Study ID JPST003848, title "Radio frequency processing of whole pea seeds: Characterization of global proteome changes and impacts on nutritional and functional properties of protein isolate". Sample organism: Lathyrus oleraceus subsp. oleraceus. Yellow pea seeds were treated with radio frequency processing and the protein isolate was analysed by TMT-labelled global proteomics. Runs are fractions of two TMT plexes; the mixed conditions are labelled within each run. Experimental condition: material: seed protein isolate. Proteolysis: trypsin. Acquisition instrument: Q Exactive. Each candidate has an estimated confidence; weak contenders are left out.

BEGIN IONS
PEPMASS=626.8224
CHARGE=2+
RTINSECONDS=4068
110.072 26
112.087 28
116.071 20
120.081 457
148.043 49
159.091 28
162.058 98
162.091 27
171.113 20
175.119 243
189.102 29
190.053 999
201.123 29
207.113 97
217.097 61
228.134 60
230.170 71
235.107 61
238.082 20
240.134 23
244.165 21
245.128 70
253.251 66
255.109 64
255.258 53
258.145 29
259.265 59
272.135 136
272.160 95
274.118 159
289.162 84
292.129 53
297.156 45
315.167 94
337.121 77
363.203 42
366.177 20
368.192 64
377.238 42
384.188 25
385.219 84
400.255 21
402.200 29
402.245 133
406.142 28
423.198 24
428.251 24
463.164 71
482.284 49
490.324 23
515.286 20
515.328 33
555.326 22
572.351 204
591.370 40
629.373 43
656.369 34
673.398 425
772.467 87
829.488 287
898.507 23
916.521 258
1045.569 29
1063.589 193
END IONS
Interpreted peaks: 175.119 [y1 +R] | 289.162 [y2 +N] | 402.245 [y3 +L] | 515.328 [y4 +I] | 572.351 [y5 +G] | 673.398 [y6 +T] | 772.467 [y7 +V] | 829.488 [y8 +G] | 916.521 [y9 +S] | 1063.589 [y10 +F] | 190.053 [b1 +[+42.0106]-M[+15.9949]] | 337.121 [b2 +F] | 272.135 [y2-NH3] | 385.219 [y3-NH3] | 555.326 [y5-NH3] | 656.369 [y6-NH3] | 898.507 [y9-H2O] | 1045.569 [y10-H2O] | 406.142 [b3-H2O] | 463.164 [b4-H2O] | 162.058 [a1] | 171.113 [int GI] | 201.123 [int VT] | 207.113 [int FS-CO] | 217.097 [int FS-H2O] | 228.134 [int LN] | 235.107 [int FS] | 240.134 [int GVT-H2O] | 258.145 [int GVT] | 272.160 [int TGI] | 274.118 [int FSG-H2O] | 292.129 [int FSG] | 315.167 [int GVTG] | 112.087 [imm. R-NH3] | 120.081 [imm. F]
Peptide call: [+42.0106]-M[+15.9949]FSGVTGILNR (secure, 99%)
Modifications: acetylation on the N-terminus and oxidation on M1 | Intensity explained: 81% | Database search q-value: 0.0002 | Measured neutral mass: 1251.630 Da | Order not fixed by the main ion series: none